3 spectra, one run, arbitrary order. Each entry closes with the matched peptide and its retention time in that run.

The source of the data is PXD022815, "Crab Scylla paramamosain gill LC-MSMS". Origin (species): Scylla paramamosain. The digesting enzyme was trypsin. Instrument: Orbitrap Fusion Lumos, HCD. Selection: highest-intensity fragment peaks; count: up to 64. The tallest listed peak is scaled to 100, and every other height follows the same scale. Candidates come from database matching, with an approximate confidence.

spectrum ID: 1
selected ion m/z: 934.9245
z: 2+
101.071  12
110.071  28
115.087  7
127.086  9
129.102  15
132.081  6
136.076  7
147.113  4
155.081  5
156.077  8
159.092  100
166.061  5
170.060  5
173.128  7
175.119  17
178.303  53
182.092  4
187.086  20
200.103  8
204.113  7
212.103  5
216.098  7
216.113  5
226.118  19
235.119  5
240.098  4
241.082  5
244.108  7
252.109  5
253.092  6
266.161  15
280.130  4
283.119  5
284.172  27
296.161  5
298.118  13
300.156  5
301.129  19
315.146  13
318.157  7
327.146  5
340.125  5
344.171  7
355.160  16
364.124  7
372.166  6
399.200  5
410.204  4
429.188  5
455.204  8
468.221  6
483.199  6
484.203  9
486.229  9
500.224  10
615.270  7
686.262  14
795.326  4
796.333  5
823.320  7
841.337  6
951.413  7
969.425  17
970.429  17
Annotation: imm. Q = 101.071; imm. H = 110.071; y1-H2O = 129.102; y1 = 147.113; imm. W = 159.092; y2-H2O = 266.161; b3-H2O = 283.119; y2 = 284.172; internal AID = 300.156; b3 = 301.129; internal SDH = 340.125; internal PQE = 355.160; internal GWQ = 372.166; y3 = 399.200; b4 = 429.188; y4-H2O = 468.221; b5-NH3 = 483.199; internal PQEE = 484.203; y4 = 486.229; b5 = 500.224; y5 = 615.270; internal PQEESD = 686.262; y8-H2O = 951.413; y8 = 969.425; y8 iso1 = 970.429
First choice: GGWQAIDATPQEESDHK
Match probability: 99%
RT: 22.4 min

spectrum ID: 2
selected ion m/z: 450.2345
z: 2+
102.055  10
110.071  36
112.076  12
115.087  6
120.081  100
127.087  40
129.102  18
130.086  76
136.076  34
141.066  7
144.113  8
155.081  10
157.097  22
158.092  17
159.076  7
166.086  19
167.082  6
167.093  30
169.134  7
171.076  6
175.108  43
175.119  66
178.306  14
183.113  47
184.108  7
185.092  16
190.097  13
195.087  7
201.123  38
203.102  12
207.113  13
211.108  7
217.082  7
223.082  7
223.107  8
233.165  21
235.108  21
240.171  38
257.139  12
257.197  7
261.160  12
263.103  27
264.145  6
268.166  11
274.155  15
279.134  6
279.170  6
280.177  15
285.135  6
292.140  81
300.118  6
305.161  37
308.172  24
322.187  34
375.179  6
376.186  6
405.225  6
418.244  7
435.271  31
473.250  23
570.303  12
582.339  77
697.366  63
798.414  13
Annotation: imm. F = 120.081; y1-NH3 = 158.092; a2 = 175.108; y1 = 175.119; b2-H2O = 185.092; b2 = 203.102; b3-H2O = 300.118; y2-NH3 = 305.161; y2 = 322.187; internal DFI = 376.186; y3-NH3 = 418.244; y3 = 435.271; y4 = 582.339; y5 = 697.366; y6 = 798.414
First choice: TTDFIFR
Match probability: 99%
RT: 33.8 min

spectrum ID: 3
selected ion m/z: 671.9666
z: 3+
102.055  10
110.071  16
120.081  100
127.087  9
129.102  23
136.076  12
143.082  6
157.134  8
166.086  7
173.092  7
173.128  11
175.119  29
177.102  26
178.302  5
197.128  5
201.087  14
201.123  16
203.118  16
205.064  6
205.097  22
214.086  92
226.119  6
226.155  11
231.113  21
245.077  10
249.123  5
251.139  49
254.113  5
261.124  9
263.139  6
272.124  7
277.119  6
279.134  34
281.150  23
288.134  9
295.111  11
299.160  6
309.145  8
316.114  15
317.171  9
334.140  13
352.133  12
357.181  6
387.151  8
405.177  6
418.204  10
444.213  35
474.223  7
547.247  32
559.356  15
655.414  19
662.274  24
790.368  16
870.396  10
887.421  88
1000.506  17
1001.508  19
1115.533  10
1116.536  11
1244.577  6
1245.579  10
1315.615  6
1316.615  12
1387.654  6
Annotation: imm. E = 102.055; imm. F = 120.081; y1 = 175.119; b2-CH4SO = 231.113; internal EAA-H2O = 254.113; internal EAA = 272.124; b3-CH4SO = 288.134; b2 = 295.111; internal AED = 316.114; internal GFE = 334.140; b3 = 352.133; internal AAED = 387.151; internal GFEA = 405.177; y3 = 418.204; y7^2+ = 444.213; y4 = 547.247; y5 = 662.274; y6 = 790.368; y7-NH3 = 870.396; y7 = 887.421; y8 = 1000.506; y8 iso1 = 1001.508; y9 = 1115.533; y9 iso1 = 1116.536; y10 = 1244.577; y11 = 1315.615
First choice: FM(+15.99)GFEAAEDIPKDENER
Match probability: 99%
RT: 30.8 min